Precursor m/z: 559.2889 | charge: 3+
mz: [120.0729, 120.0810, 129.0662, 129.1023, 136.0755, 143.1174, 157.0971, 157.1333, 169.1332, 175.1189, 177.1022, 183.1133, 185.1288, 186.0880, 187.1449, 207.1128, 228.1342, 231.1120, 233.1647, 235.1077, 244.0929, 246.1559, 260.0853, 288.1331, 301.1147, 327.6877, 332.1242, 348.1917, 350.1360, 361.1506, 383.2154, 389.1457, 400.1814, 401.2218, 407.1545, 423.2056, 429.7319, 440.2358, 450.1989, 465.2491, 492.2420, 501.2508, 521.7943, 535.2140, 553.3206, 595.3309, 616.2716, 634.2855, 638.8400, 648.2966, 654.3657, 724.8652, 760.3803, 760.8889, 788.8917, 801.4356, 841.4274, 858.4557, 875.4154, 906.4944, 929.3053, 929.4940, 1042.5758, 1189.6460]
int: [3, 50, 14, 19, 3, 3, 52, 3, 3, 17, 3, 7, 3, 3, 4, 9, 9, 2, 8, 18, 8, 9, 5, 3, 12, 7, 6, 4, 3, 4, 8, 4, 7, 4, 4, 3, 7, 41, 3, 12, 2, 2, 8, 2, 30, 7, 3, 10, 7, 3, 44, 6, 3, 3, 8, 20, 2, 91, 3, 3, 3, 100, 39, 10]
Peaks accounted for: {"y1 +R": 175.12, "y2 +A": 246.16, "y3 +H": 383.22, "y4 +G": 440.24, "y5 +L": 553.32, "y6 +T": 654.37, "y6(2+)": 327.69, "y7 +F": 801.44, "y7(2+)": 401.22, "y8 +G": 858.46, "y8(2+)": 429.73, "y9 +A": 929.49, "y9(2+)": 465.25, "y10 +L": 1042.58, "y10(2+)": 521.79, "y11 +F": 1189.65, "y11(2+)": 595.33, "y12(2+) +S": 638.84, "y14(2+) +GD": 724.87, "y15(2+) +A": 760.38, "y16(2+) +G": 788.89, "b2 +VG": 157.10, "b3 +A": 228.13, "b5 +GD": 400.18, "b7 +SF": 634.29, "b10 +LAG": 875.42, "y4-NH3": 423.21, "y8-NH3": 841.43, "b7-H2O": 616.27, "a2": 129.10, "int. GA": 129.07, "int. LA-CO": 157.13, "int. LA": 185.13, "int. GAG": 186.09, "int. SF-CO": 207.11, "int. SF": 235.11, "int. AGD": 244.09, "int. GDS": 260.09, "int. GAGD": 301.11, "int. DSF-H2O": 332.12, "int. SFL": 348.19, "int. DSF": 350.14, "int. GDSF": 407.15, "immonium F": 120.08, "y15(2+) isotope": 760.89}
Putative IDs:
1) VGAGDSFLAGFTLGHAR (99%)
Modifications: none
Formula: C75H114N22O22
Calculated monoisotopic mass: 1674.8478 Da
Backbone bonds with an ion: 15 of 16
Organism: Paracoccus denitrificans
Precursor neutral mass: 1674.845 Da

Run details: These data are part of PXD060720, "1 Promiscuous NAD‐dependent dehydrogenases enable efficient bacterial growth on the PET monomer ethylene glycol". The origin of the sample is Paracoccus denitrificans SD1. The study asks which enzymes let Paracoccus denitrificans grow on the PET monomer ethylene glycol. Label-free whole-cell proteomics compared cells grown on ethylene glycol with cells grown on glyoxylate, and also profiled laboratory-evolved strains grown on ethylene glycol. The sample: material: cells. Digestion: trypsin. Precursors were fragmented using HCD; instrument: Orbitrap Exploris 480.